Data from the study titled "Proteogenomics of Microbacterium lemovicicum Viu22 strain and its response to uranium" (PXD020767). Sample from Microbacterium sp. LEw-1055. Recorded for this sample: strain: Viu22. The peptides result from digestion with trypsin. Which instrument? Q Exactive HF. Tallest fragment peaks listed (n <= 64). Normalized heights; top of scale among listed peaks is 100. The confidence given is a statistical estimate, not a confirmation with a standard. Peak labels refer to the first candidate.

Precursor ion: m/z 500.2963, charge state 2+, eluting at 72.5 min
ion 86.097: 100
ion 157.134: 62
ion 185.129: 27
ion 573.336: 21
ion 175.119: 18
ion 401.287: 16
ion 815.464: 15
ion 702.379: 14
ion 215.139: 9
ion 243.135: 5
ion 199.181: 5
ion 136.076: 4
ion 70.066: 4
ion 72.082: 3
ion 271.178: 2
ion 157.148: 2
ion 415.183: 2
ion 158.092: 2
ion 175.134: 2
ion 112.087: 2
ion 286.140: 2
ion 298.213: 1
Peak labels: {"Imm-L/I": 86.097, "Imm-R-NH3": 112.087, "a2": 157.134, "y1-NH3": 158.092, "y1": 175.119, "b2": 185.129, "LE-CO internal": 215.139, "LE internal": 243.135, "y2-NH3": 271.178, "GDL internal": 286.140, "b3": 298.213, "y3": 401.287, "LEGD internal": 415.183, "y5": 573.336, "y6": 702.379, "y7": 815.464}
Putative IDs: {"ALLEGDLLR": "99%"}
Modifications: none
Chemical formula: C44H78N12O14
Error: +2.0 ppm
Share of listed intensity explained: 94%
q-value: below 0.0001
Neutral mass: 998.578 Da